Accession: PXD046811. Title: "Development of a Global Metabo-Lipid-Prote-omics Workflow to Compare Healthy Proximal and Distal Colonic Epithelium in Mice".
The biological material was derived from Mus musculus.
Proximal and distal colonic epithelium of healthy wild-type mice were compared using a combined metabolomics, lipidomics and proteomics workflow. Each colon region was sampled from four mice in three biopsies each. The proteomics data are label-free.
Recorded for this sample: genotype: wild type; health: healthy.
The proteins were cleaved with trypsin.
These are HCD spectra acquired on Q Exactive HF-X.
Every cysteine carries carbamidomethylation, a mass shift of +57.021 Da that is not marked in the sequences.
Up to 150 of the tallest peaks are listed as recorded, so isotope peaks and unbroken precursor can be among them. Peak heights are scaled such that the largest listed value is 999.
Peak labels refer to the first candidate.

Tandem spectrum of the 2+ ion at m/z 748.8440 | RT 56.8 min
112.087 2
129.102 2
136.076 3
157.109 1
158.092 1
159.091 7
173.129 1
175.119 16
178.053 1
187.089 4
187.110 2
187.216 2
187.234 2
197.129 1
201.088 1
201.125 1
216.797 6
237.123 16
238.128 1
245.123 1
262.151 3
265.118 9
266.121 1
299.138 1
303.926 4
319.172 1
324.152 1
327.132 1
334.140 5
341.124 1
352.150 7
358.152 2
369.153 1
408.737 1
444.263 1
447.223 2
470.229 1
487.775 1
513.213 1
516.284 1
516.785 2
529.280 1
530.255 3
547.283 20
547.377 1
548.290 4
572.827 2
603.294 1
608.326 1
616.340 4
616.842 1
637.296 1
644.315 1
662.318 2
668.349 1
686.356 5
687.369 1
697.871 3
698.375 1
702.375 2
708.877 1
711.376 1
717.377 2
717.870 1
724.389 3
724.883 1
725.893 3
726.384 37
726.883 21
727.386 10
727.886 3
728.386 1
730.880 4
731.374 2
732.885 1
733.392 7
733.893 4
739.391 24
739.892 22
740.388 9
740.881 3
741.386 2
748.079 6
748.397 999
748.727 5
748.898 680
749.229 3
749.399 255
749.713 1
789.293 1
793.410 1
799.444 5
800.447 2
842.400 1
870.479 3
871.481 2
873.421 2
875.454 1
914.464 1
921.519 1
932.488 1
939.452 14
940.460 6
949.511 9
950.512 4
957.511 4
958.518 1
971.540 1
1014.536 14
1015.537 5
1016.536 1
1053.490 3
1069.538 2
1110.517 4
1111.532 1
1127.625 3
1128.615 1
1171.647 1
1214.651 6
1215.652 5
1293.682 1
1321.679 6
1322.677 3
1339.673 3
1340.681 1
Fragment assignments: y1 +R = 175.12 | y3 +SG = 319.17 | y8 = 842.40 | y9 +P = 939.45 | y9(2+) = 470.23 | y10 +N = 1053.49 | y11 +G = 1110.52 | b2 +EA = 201.09 | y1-18 = 157.11 | y1-17 = 158.09 | b3-18 = 369.15 | imm. R-17 = 112.09 | imm. Y = 136.08 | imm. W = 159.09 | y9 M+1 = 940.46
Candidate sequences:
1. EAWGNPSSSYVSGR | 98%
Modified residues: none | Precursor error: +2.9 ppm | Backbone bonds with an ion: 7 of 13 | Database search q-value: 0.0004 | From protein: Selenocysteine lyase (Scly, Q9JLI6) | Location: 44-57 | Species: Mus musculus | Observed mass: 1495.673 Da | Order not fixed by the main ion series: E1-A2, S7-V11, S12-G13